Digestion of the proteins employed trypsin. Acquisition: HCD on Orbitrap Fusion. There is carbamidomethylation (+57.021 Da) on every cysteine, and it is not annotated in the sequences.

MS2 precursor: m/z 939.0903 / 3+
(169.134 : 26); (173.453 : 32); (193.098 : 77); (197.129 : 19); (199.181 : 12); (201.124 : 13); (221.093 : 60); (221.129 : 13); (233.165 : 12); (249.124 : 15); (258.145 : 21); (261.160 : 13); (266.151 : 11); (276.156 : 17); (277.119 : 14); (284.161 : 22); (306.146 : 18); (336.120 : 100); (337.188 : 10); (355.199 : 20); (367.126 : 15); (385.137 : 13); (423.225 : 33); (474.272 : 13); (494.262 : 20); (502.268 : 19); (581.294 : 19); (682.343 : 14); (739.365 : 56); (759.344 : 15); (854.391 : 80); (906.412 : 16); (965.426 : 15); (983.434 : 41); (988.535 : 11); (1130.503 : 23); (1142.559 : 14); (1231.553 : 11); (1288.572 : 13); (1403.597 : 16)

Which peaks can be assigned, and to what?
276.156 -> y2 +EK | 423.225 -> y3 +F | 494.262 -> y4 +A | 581.294 -> y5 +S | 682.343 -> y6 +T | 739.365 -> y7 +G | 854.391 -> y8 +N[+0.9840] | 983.434 -> y9 +E | 1130.503 -> y10 +F | 1231.553 -> y11 +T | 1288.572 -> y12 +G | 1403.597 -> y13 +D | 221.093 -> b2 +GY | 336.120 -> b3 +D | 258.145 -> y2-H2O | 965.426 -> y9-H2O | 193.098 -> a2 | 169.134 -> PV-CO internal | 197.129 -> PV internal | 221.129 -> TF-CO internal | 233.165 -> FL-CO internal | 249.124 -> TF internal | 261.160 -> FL internal | 266.151 -> PVS-H2O internal | 277.119 -> FE internal | 284.161 -> PVS internal | 306.146 -> SAF internal | 355.199 -> PVSA internal | 502.268 -> PVSAF internal

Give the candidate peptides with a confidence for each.
GYDLPVSAFLGYEDGTFEN[+0.9840]GTSAFEK, almost certain